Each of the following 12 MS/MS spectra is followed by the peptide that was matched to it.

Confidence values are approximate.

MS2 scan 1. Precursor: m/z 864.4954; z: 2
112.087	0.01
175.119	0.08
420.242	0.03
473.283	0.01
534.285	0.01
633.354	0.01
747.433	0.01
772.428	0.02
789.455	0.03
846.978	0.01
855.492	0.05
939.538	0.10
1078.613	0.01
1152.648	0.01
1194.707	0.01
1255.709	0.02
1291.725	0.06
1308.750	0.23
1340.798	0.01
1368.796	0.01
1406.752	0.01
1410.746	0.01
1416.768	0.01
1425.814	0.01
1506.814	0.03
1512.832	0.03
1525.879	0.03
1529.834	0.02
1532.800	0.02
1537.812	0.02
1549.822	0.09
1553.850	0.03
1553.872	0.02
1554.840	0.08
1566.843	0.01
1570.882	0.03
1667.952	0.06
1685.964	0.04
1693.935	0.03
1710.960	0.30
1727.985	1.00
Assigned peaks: y1 +R at 175.119, y4 +LGQ at 473.283, y8 at 939.538, y10 +VR at 1194.707, y11 +N at 1308.750, b1 +[TMTpro]-D at 420.242, b2 +N at 534.285, b3 +V at 633.354, b4 +R at 789.455, b8 at 1255.709, b9 +L at 1368.796, b10 +G at 1425.814, b11 +Q at 1553.872, y9-NH3 at 1078.613, y11-NH3 at 1291.725, b4-NH3 at 772.428, a9 at 1340.798, a11 at 1525.879, prec-H2O++ at 855.492, prec at 1727.985, immonium R-NH3 at 112.087
Suggested sequence: [TMTpro]-DNVRPLQQLGQR
How sure: confident
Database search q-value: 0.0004
Organism: Homo sapiens

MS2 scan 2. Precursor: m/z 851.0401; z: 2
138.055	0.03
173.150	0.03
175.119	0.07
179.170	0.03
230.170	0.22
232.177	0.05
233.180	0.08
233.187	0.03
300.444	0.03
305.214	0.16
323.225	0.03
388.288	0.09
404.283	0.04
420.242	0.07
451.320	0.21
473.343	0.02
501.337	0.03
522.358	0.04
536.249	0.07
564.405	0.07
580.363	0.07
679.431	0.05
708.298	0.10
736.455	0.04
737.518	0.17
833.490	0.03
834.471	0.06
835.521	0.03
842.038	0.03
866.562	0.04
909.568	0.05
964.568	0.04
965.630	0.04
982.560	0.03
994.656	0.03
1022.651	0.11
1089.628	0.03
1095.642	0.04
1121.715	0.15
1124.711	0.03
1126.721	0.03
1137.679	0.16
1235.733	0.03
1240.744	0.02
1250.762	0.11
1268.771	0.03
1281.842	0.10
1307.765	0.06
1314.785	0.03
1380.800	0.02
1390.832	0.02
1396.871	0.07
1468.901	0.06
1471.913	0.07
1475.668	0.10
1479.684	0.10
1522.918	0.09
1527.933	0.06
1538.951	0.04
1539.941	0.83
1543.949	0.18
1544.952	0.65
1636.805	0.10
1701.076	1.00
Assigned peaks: y1 +K[TMTpro] at 451.320, y2 +I at 564.405, y3 +D at 679.431, y4 +G at 736.455, y5 +V at 835.521, y6 +E at 964.568, b1 +[TMTpro]-K[TMTpro] at 737.518, b2 +E at 866.562, b3 +V at 965.630, b4 +G at 1022.651, b5 +D at 1137.679, b6 +I at 1250.762, a4 at 994.656, prec-H2O++ at 842.038, prec at 1701.076, tag ion at 305.214
Suggested sequence: [TMTpro]-K[TMTpro]EVGDIK[TMTpro]
How sure: confident
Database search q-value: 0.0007
Organism: Homo sapiens

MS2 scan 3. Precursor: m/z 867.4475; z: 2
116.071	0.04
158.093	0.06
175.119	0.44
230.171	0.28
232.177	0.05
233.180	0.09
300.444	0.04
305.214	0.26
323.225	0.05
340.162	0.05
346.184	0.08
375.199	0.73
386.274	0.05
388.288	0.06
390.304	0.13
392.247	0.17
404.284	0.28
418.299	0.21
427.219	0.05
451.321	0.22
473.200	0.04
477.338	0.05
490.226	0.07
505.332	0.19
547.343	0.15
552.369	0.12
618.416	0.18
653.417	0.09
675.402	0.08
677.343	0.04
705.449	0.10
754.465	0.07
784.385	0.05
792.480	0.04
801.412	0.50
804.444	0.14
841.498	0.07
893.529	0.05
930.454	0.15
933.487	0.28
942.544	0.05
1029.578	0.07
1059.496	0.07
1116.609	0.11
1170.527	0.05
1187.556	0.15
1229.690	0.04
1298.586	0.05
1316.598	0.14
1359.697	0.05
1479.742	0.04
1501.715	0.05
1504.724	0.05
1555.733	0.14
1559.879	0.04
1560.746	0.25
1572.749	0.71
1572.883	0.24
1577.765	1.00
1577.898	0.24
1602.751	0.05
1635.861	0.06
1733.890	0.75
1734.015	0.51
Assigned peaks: y1 +R at 175.119, y3 +AE at 375.199, y4 +D at 490.226, y7 +PLT at 801.412, y8 +E at 930.454, y9 +E at 1059.496, y10 +Q at 1187.556, y11 +E at 1316.598, b1 +[TMTpro]-L at 418.299, b2 +E at 547.343, b3 +Q at 675.402, b4 +E at 804.444, b5 +E at 933.487, b9 at 1359.697, y1-NH3 at 158.093, y4-NH3 at 473.200, y7-NH3 at 784.385, y10-NH3 at 1170.527, y11-H2O at 1298.586, a1 at 390.304, prec at 1733.890, internal PLTD at 427.219, tag ion at 305.214
Suggested sequence: [TMTpro]-LEQEEPLTDAER
How sure: confident
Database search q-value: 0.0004
Organism: Homo sapiens

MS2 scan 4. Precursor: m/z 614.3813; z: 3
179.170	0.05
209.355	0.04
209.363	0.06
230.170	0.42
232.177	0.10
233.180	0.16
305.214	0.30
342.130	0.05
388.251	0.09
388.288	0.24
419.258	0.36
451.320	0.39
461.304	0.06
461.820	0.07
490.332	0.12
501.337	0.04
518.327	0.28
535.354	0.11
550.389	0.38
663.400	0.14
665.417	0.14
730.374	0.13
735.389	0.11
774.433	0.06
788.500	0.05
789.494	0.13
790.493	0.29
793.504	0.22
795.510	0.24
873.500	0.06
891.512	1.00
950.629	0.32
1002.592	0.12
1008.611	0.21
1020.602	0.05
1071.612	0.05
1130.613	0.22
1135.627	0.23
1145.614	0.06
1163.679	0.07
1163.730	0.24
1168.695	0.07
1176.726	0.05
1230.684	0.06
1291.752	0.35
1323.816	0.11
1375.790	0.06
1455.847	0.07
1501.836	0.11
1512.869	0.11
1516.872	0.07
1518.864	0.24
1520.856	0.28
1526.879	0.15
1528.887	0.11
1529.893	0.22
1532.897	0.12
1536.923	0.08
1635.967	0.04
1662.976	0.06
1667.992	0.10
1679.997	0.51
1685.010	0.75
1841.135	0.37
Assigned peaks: y1 +K[TMTpro] at 451.320, y2 +V at 550.389, y3 +D at 665.417, y5 +PE at 891.512, y6 +K[TMTpro] at 1323.816, b1 +[TMTpro]-N at 419.258, b2 +V at 518.327, b3 +K[TMTpro] at 950.629, b5 +PE at 1176.726, b6 +D at 1291.752, y5-H2O at 873.500, a2 at 490.332, prec at 1841.135, internal PED at 342.130, internal K[TMTpro]PED at 774.433, tag ion at 305.214
Suggested sequence: [TMTpro]-NVK[TMTpro]PEDVK[TMTpro]
How sure: confident
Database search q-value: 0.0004
Organism: Homo sapiens

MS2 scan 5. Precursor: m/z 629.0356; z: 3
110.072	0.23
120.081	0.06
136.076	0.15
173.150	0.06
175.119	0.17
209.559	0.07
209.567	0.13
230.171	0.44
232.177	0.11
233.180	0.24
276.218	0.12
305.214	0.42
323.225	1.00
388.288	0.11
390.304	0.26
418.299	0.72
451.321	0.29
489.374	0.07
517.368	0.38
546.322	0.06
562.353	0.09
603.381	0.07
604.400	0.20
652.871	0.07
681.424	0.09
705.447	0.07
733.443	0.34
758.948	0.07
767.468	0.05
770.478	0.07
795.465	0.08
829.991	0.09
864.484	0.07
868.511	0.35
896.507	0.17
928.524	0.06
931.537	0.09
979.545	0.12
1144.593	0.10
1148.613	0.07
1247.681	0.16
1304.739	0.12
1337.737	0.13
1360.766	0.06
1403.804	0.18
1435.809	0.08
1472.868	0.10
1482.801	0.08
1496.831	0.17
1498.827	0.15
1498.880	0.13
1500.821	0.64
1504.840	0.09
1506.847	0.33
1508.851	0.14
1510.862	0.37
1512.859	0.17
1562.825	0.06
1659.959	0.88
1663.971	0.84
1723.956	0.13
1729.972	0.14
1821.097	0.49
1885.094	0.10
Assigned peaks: y1 +K[TMTpro] at 451.321, b3 +[TMTpro]-SIV at 604.400, b4 +E at 733.443, y2-H2O at 562.353, a4 at 705.447, prec at 1885.094, tag ion at 305.214
Suggested sequence: [TMTpro]-SIVELM[Oxidation]AIQEK[TMTpro]
How sure: probable
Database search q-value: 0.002

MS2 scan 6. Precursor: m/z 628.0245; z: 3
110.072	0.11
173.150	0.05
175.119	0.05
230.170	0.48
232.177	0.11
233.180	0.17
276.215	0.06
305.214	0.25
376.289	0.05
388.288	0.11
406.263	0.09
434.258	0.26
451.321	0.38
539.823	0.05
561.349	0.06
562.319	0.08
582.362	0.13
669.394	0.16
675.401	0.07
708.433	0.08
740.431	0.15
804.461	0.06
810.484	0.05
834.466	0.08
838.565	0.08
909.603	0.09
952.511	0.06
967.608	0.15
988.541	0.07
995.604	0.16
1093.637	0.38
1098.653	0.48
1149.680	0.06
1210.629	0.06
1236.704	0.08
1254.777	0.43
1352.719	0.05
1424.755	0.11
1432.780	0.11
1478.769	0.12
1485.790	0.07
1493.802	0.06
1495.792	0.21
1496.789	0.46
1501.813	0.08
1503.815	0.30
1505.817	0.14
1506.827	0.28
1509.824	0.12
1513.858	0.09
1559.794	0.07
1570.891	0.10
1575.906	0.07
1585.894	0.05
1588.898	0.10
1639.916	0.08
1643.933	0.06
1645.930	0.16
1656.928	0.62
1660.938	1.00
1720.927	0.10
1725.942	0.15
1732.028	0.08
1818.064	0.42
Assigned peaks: y1 +K[TMTpro] at 451.321, y2 +M at 582.362, y3 +S at 669.394, y4 +A at 740.431, b1 +[TMTpro]-E at 434.258, b3 +K[TMTpro]E at 995.604, y6-CH4SO at 952.511, b5-CH4SO at 1149.680, b6-CH4SO at 1236.704, a1 at 406.263, a2 at 838.565, a3 at 967.608, tag ion at 305.214
Suggested sequence: [TMTpro]-EK[TMTpro]EM[Oxidation]ASMK[TMTpro]
How sure: probable
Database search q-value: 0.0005
Organism: Homo sapiens

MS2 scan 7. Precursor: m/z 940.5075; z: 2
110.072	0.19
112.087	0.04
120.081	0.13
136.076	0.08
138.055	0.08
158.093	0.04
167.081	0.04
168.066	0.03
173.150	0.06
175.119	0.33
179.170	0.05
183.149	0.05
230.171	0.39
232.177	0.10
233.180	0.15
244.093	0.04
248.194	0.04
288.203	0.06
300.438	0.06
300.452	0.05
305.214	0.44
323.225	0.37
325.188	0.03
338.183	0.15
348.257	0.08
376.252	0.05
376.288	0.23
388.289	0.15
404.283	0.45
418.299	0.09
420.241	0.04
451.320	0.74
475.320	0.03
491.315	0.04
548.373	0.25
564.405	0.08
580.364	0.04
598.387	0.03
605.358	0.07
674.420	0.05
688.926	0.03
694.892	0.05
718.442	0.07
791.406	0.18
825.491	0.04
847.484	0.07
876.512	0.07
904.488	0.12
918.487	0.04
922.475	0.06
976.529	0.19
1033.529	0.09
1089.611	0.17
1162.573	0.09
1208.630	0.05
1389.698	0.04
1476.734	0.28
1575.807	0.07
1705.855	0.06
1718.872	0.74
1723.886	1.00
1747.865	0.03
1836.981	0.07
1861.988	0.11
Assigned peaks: y1 +R at 175.119, y2 +Y at 338.183, y6 at 791.406, y7 +L at 904.488, y8 +E at 1033.529, y9 +E at 1162.573, y11 +NL at 1389.698, y12 +S at 1476.734, b1 +[TMTpro]-V at 404.283, b2 +S at 491.315, b3 +N at 605.358, b4 +L at 718.442, b5 +E at 847.484, b6 +E at 976.529, b7 +L at 1089.611, y1-NH3 at 158.093, a1 at 376.288, internal PLN at 325.188, immonium R-NH3 at 112.087, immonium Y at 136.076, tag ion at 305.214
Suggested sequence: [TMTpro]-VSNLEELPLNEYR
How sure: confident
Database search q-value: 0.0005
Organism: Homo sapiens

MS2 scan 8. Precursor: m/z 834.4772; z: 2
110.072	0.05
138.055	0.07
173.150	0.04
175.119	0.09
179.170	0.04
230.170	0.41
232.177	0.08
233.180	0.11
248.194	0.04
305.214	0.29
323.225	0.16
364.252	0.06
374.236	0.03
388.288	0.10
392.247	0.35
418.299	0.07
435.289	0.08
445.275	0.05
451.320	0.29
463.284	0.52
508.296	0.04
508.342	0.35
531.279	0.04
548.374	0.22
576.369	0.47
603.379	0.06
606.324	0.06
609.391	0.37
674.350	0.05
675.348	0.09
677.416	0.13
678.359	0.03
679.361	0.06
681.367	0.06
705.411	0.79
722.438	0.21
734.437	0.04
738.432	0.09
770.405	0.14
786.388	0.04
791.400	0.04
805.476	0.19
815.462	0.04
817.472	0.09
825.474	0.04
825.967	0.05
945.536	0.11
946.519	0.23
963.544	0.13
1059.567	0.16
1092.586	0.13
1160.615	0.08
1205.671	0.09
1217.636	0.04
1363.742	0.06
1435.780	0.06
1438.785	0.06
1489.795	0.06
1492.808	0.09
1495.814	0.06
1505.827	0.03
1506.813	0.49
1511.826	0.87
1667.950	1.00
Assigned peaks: y1 +K[TMTpro] at 451.320, y2 +G at 508.342, y3 +T at 609.391, y4 +E at 738.432, y6 +QP at 963.544, y7 +E at 1092.586, y8 +L at 1205.671, b1 +[TMTpro]-S at 392.247, b2 +A at 463.284, b3 +L at 576.369, b4 +E at 705.411, b7 +QPE at 1059.567, b8 +T at 1160.615, b9 +G at 1217.636, y5-H2O at 817.472, y6-H2O at 945.536, y6-NH3 at 946.519, b2-H2O at 445.275, b5-H2O at 815.462, a1 at 364.252, a2 at 435.289, a3 at 548.374, a4 at 677.416, prec-H2O++ at 825.474, prec-NH3++ at 825.967, prec at 1667.950, tag ion at 305.214
Suggested sequence: [TMTpro]-SALEQPETGK[TMTpro]
How sure: confident
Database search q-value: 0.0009
Organism: Homo sapiens

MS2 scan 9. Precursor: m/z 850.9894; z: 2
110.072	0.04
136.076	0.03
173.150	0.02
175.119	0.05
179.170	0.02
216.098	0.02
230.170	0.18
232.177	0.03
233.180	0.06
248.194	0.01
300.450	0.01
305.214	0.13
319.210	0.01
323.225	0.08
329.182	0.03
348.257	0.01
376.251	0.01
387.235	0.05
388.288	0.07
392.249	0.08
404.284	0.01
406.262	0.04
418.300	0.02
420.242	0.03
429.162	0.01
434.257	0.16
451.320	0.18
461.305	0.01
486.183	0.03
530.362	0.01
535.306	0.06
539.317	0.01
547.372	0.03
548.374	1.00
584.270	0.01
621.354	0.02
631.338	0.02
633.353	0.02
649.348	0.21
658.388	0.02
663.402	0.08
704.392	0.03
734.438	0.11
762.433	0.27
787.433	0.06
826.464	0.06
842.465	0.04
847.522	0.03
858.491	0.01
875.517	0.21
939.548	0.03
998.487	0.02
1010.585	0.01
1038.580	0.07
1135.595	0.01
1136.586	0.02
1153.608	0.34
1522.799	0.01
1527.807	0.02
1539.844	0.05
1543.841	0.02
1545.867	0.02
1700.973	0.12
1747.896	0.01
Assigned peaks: y1 +K[TMTpro] at 451.320, y2 +P at 548.374, y3 +D at 663.402, y4 +Y at 826.464, y5 +L at 939.548, b1 +[TMTpro]-E at 434.257, b2 +T at 535.306, b3 +N at 649.348, b4 +L at 762.433, b5 +L at 875.517, b6 +Y at 1038.580, b7 +D at 1153.608, y2-H2O at 530.362, b3-H2O at 631.338, b5-NH3 at 858.491, b7-H2O at 1135.595, b7-NH3 at 1136.586, a1 at 406.262, a3 at 621.354, a4 at 734.438, a5 at 847.522, a6 at 1010.585, prec at 1700.973, internal TN at 216.098, internal TNL at 329.182, immonium Y at 136.076, tag ion at 305.214
Suggested sequence: [TMTpro]-ETNLLYDPK[TMTpro]
How sure: confident
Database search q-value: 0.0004
Organism: Homo sapiens

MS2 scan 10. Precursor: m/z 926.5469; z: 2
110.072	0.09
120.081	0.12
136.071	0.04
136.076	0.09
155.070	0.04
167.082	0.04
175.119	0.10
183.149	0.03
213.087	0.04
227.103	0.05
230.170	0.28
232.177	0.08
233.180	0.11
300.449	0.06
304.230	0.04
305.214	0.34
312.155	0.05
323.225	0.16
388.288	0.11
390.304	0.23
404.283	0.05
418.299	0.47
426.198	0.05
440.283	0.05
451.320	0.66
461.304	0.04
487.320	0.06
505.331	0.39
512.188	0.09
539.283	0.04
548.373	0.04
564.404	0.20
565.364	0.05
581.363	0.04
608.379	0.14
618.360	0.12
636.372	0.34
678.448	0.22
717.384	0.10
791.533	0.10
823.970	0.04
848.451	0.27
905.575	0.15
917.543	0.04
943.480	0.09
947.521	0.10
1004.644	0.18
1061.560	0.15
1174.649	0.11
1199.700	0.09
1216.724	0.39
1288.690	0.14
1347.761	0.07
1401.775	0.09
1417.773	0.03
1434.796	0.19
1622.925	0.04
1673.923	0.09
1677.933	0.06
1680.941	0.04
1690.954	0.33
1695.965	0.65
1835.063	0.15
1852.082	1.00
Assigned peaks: y1 +K[TMTpro] at 451.320, y2 +L at 564.404, y3 +N at 678.448, y4 +L at 791.533, y5 +N at 905.575, y6 +V at 1004.644, y8 +PD at 1216.724, y9 +M at 1347.761, y10 +S at 1434.796, b1 +[TMTpro]-I at 418.299, b2 +S at 505.331, b3 +M at 636.372, b5 +PD at 848.451, b6 +V at 947.521, b7 +N at 1061.560, b8 +L at 1174.649, b9 +N at 1288.690, b10 +L at 1401.775, y8-NH3 at 1199.700, y10-NH3 at 1417.773, b2-H2O at 487.320, b3-H2O at 618.360, a1 at 390.304, a3 at 608.379, prec-H2O++ at 917.543, prec at 1852.082, internal PD at 213.087, internal PDV at 312.155, internal PDVN at 426.198, internal PDVNL at 539.283, tag ion at 305.214
Suggested sequence: [TMTpro]-ISMPDVNLNLK[TMTpro]
How sure: confident
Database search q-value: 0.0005
Organism: Homo sapiens

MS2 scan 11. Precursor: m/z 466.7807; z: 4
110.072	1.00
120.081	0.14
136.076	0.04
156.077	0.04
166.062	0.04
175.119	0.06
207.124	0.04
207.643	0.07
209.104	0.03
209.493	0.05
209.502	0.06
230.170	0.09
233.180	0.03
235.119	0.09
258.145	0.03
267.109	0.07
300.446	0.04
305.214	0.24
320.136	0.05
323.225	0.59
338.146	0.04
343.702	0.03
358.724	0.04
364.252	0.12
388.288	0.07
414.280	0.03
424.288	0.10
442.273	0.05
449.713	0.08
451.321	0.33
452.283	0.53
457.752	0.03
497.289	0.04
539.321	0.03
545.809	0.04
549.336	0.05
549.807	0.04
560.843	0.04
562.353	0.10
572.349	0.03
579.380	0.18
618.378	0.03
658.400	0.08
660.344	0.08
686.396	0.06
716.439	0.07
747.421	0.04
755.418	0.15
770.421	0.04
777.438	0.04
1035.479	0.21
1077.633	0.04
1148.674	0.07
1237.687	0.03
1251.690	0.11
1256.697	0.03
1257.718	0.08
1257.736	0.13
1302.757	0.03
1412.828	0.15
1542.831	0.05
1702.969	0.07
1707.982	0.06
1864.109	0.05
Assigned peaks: y1 +K[TMTpro] at 451.321, y2 +Q at 579.380, y3 +H at 716.439, y3++ at 358.724, y11 at 1412.828, b1 +[TMTpro]-F at 452.283, b8 at 1077.633, b9 +A at 1148.674, y2-NH3 at 562.353, a1 at 424.288, prec at 1864.109, internal AH at 209.104, immonium H at 110.072, immonium F at 120.081, tag ion at 305.214
Suggested sequence: [TMTpro]-FALSLSPGAHQK[TMTpro]
How sure: probable
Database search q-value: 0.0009
Organism: Homo sapiens

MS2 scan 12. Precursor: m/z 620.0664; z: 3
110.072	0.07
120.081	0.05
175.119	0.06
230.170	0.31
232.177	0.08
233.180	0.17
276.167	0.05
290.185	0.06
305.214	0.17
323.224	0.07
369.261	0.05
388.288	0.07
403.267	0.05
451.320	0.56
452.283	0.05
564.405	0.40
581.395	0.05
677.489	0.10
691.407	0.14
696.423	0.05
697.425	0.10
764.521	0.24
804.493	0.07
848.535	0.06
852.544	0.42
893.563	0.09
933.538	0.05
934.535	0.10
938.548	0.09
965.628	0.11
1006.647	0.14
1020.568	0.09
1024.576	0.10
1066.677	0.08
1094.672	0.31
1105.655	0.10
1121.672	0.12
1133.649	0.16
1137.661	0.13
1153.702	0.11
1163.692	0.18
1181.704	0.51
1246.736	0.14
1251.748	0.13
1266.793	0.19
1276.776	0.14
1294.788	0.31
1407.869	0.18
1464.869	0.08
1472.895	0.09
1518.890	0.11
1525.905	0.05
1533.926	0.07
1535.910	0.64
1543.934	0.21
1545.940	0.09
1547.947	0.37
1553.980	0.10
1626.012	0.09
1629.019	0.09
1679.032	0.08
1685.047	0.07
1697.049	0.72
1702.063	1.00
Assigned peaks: y1 +K[TMTpro] at 451.320, y2 +I at 564.405, y3 +I at 677.489, y4 +S at 764.521, y5 +E at 893.563, y6 +L at 1006.647, y7 +D at 1121.672, b1++ +[TMTpro]-K[TMTpro] at 369.261, b2 +D at 852.544, b3 +L at 965.628, b4 +E at 1094.672, b5 +S at 1181.704, b6 +I at 1294.788, b7 +I at 1407.869, b5-H2O at 1163.692, b6-H2O at 1276.776, a4 at 1066.677, a5 at 1153.702, a6 at 1266.793, tag ion at 305.214
Suggested sequence: [TMTpro]-K[TMTpro]DLESIIK[TMTpro]
How sure: confident
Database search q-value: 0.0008
Organism: Homo sapiens

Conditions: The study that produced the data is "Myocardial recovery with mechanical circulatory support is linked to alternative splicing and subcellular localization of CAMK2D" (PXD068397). This sample is of Homo sapiens origin. The study seeks molecular signatures of myocardial recovery (reverse remodeling) after left ventricular assist device support in heart failure. Paired pre- and post-LVAD myocardial samples from responders and non-responders, plus non-failing control hearts, were profiled by RNA-seq and TMT proteomics and phosphoproteomics, with follow-up in rodent cardiomyocytes and engineered heart tissues. Digestion protease: trypsin. The peptides were measured on Q Exactive HF-X. Fragment peaks have been charge-reduced to 1+ wherever their charge could be determined.